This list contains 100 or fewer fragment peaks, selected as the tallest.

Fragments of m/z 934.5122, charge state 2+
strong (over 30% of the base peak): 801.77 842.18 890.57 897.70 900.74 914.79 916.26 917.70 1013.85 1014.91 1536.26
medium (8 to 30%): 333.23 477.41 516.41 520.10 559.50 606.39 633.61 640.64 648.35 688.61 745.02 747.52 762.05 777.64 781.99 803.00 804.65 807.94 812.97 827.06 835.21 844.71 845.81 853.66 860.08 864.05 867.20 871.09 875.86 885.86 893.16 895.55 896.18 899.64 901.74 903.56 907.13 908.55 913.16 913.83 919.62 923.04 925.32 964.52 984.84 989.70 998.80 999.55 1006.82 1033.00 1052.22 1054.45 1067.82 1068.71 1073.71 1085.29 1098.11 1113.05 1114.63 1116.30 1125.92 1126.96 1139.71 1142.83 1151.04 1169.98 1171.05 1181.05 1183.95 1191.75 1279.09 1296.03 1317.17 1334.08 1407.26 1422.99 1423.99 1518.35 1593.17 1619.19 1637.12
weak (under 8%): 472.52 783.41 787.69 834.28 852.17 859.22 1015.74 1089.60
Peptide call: SDVYSFGVVLLELLTGR (tentative, 55%); else SDVYSFGVVLLELITGR (doubtful, 30%); else SDVYSFGVVLLEILTGR (doubtful, 10%)
The sequence fits with Ile and with Leu.
Measured neutral mass: 1867.010 Da
Matched peaks (best match): 801.77 [y7]; 1536.26 [b14]; 914.79 [y8]; 1013.85 [y9]; 688.61 [y6]; 1422.99 [b13]; 1113.05 [y10]; 1317.17 [y12]; 559.50 [y5]; 1423.99 [b13 13C]; 1169.98 [y11]; 1067.82 [b10]; 1637.12 [b15]; 333.23 [y3]; 1619.19 [b15-H2O]; 1068.71 [b10 13C]

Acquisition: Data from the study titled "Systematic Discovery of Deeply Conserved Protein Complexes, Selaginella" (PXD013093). The sample was taken from Selaginella moellendorffii. Sample conditions: run type: fraction series; material: green tissue; extract: native protein extract, size exclusion chromatography; fraction: SEC fraction 05. Protein cleavage by trypsin. The mass spectrometer was Orbitrap Fusion Lumos. Low-resolution MS/MS; allow 0.5 m/z on fragment masses.